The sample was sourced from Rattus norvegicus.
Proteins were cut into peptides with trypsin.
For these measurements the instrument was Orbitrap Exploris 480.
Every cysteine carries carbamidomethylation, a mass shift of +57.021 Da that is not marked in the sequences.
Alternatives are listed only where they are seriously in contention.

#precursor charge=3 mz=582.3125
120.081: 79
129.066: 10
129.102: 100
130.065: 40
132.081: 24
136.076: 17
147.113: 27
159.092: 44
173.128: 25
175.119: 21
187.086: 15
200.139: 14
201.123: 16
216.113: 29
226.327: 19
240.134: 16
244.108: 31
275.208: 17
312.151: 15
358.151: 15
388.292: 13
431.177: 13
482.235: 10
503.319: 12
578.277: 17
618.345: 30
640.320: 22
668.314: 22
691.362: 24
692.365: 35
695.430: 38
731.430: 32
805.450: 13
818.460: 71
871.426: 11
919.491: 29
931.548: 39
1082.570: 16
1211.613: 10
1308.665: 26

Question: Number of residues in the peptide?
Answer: Number of residues: 14.

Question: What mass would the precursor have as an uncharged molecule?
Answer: 1743.916 Da, obtained as 3 × (m/z − 1.00728).

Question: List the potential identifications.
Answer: EKNQWQLSLDDLKK 0.99

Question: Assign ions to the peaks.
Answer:
mz,ion
129.10,y1-H2O
818.46,y7
159.09,imm W
931.55,y8
731.43,y6
618.35,y5
147.11,y1
668.31,b5-H2O
275.21,y2
240.13,b2-H2O
431.18,int. SLDD
388.29,y3
503.32,y4
482.24,b4-H2O

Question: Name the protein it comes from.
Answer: 2',3'-cyclic-nucleotide 3'-phosphodiesterase (Cnp, P13233), residues 162 to 175.